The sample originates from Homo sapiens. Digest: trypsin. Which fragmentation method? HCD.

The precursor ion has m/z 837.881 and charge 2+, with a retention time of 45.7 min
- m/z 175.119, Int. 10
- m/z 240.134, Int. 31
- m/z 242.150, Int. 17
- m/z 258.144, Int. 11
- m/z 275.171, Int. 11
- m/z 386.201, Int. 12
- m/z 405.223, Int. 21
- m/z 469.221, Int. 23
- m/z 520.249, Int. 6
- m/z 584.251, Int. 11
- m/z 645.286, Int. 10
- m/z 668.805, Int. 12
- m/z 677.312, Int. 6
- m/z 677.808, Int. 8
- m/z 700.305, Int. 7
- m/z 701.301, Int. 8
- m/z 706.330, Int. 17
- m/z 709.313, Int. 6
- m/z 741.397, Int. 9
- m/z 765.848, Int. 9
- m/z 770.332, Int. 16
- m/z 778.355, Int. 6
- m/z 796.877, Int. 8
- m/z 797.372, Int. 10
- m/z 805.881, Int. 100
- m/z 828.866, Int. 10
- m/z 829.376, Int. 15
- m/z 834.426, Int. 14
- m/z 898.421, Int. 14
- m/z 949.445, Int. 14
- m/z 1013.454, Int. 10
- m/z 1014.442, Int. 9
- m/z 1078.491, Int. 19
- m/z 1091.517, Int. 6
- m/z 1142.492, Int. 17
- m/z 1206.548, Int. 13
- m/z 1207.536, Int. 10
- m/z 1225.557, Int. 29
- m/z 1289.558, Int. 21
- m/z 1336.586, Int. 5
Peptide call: GSLQFEDKWDFM(+15.99)R
Conf.: secure
Other candidates: nothing close
Modified residues: oxidation on M12
Taxon: Homo sapiens
Measured neutral mass: 1673.747 Da
Order not shown by the fragments: G1-S2
What each peak is: y1 175.119 | y3 469.221 | y4 584.251 | y5 770.332 | y6 898.421 | y7 1013.454 | y8 1142.492 | y9 1289.558 | y9^2 645.286 | y10^2 709.313 | y11^2 765.848 | b3 258.144 | b4 386.201 | b9 1091.517 | b10 1206.548 | b11^2 677.312 | y3-CH4SO 405.223 | y4-CH4SO 520.249 | y5-CH4SO 706.330 | y6-CH4SO 834.426 | y8-CH4SO 1078.491 | y9-CH4SO 1225.557 | y10-H2O^2 700.305 | b3-H2O 240.134 | b11-NH3 1336.586 | b11-NH3^2 668.805 | precursor-CH4SO^2 805.881 | precursor-H2O^2 828.866 | precursor-NH3^2 829.376 | internal-LQ 242.150 | b11^2 M+1 677.808